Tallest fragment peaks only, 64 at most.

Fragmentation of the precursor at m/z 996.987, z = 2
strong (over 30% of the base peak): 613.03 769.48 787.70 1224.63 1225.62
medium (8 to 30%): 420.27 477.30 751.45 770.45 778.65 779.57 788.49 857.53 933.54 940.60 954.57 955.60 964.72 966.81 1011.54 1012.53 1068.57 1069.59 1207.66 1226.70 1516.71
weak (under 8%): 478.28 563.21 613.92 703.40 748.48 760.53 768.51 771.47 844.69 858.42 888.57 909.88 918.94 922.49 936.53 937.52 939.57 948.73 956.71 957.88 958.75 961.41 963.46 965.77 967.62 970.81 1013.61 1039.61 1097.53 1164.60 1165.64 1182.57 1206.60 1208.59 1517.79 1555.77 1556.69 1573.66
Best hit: (itraq8)-DSFDGRGPPGPESQSR
Assignment confidence: almost certain
Alternatives: none in contention
Modifications: an iTRAQ 8-plex tag on the N-terminus
Chemical formula: C76[13C]7H129N26[15N]O30
Theoretical neutral mass: 1991.9604 Da
Matched intensity: 69%
Observed mass: 1991.959 Da
Annotated peaks:
420.27  b(1)
477.30  y(4)
478.28  y(4) M+1
613.03  y(12)^2
703.40  y(6)
751.45  b(4)-H2O
760.53  y(7)
769.48  b(4)
770.45  b(4) M+1
778.65  y(15)-H2O^2
787.70  y(15)^2
857.53  y(8)
858.42  y(8) M+1
936.53  y(9)-H2O
954.57  y(9) or a(6)
1011.54  y(10)
1012.53  y(10) M+1
1039.61  b(7)
1206.60  y(12)-H2O
1207.66  y(12)-NH3
1208.59  y(12)-NH3 M+1
1224.63  y(12)
1225.62  y(12) M+1
1516.71  b(12)
1517.79  b(12) M+1
1555.77  y(15)-H2O
1573.66  y(15)

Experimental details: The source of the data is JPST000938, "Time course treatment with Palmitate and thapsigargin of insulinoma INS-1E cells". The specimen is from Rattus rattus. The sample: material: INS-1E insulinoma cells; strain: INS-1E. enzyme=trypsin. Acquired on LTQ Orbitrap Velos with CID. Fragments were measured at unit resolution, so match them within 0.5 m/z.